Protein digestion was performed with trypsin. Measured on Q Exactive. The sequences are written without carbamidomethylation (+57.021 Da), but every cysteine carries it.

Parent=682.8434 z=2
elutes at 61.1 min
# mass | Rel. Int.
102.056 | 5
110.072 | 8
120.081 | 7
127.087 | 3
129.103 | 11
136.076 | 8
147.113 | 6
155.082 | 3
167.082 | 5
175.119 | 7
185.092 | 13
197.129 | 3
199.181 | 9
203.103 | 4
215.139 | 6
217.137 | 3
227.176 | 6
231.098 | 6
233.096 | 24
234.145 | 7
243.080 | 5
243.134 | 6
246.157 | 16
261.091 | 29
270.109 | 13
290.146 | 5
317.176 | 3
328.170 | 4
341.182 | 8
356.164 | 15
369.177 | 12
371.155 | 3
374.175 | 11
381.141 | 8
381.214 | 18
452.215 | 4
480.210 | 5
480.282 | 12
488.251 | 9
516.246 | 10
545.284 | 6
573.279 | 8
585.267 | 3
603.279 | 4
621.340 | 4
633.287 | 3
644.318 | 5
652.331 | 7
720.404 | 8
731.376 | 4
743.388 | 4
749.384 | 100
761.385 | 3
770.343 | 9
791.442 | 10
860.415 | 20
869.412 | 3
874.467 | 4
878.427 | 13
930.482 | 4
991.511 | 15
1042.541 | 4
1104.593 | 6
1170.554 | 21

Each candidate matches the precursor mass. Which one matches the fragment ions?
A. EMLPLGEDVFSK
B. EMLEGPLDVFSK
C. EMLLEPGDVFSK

C
Match counts for b and y ions: 8 for A, 8 for B and 11 for C.

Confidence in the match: high
Matched peaks: 102.056 (a1+), 120.081 (immonium F), 127.087 (internal-PG-CO), 129.103 (y1-H2O+), 147.113 (y1+), 155.082 (internal-PG), 199.181 (internal-LL-CO), 215.139 (internal-LE-CO), 227.176 (internal-LL), 233.096 (a2+), 234.145 (y2+), 243.080 (b2-H2O+), 243.134 (internal-LE), 261.091 (b2+), 270.109 (internal-PGD), 356.164 (b3-H2O+), 369.177 (internal-PGDV), 374.175 (b3+), 381.214 (y3+), 480.282 (y4+), 516.246 (internal-PGDVF), 603.279 (internal-PGDVFS), 652.331 (y6+), 731.376 (y7-H2O+), 749.384 (y7+), 860.415 (y8-H2O+), 878.427 (y8+), 991.511 (y9+), 1104.593 (y10+)